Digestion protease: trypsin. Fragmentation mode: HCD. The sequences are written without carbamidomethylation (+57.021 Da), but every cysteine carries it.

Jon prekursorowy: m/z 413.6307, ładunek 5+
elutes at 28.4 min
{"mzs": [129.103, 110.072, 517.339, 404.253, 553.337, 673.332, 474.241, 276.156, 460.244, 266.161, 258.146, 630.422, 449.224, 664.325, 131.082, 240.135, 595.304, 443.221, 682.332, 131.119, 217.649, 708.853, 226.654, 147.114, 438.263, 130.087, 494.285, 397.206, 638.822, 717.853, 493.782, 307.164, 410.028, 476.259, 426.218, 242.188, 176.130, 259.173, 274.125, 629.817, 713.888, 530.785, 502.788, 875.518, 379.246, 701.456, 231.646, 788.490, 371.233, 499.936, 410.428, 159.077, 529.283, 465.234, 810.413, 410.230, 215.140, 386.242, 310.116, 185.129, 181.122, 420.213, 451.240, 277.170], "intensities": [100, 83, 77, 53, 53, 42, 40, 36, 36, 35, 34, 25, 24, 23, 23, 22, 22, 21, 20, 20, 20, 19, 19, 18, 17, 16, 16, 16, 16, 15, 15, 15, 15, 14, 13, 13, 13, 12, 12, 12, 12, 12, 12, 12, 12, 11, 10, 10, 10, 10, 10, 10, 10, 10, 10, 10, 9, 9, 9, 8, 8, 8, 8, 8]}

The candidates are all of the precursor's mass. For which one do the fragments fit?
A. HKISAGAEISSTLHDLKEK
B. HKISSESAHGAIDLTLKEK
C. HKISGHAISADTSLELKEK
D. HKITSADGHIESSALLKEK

Answer: D

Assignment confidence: very strong, 99%
Assignments: imm H (110.072), y1-H2O (129.103), y1-NH3 (130.087), internal SA-CO (131.082), y1 (147.114), internal SA (159.077), b3-H2O^2 (181.122), internal AL (185.129), internal IT (215.140), b4-H2O^2 (231.646), internal KI (242.188), y2-H2O (258.146), y4^2 (259.173), b2 (266.161), y2 (276.156), internal DGH (310.116), internal LKE (371.233), b3 (379.246), y3-H2O (386.242), b11^3 (397.206), y3 (404.253), p-H2O^5 (410.028), p-NH3^5 (410.230), p-NH3^5 M+1 (410.428), b12^3 (426.218), y8^2 (438.263), b9-H2O^2 (465.234), b9^2 (474.241), y13^3 (476.259), y9-H2O^2 (493.782), y9-H2O^2 M+1 (494.285), y14^3 (499.936), y9^2 (502.788), y4 (517.339), b10^2 (530.785), b11^2 (595.304), b12-H2O^2 (629.817), y5 (630.422), b12^2 (638.822), b13-H2O^2 (673.332), b13^2 (682.332), y6 (701.456), b14-H2O^2 (708.853), y13^2 (713.888), b14^2 (717.853), y7 (788.490), b8 (810.413), y8 (875.518)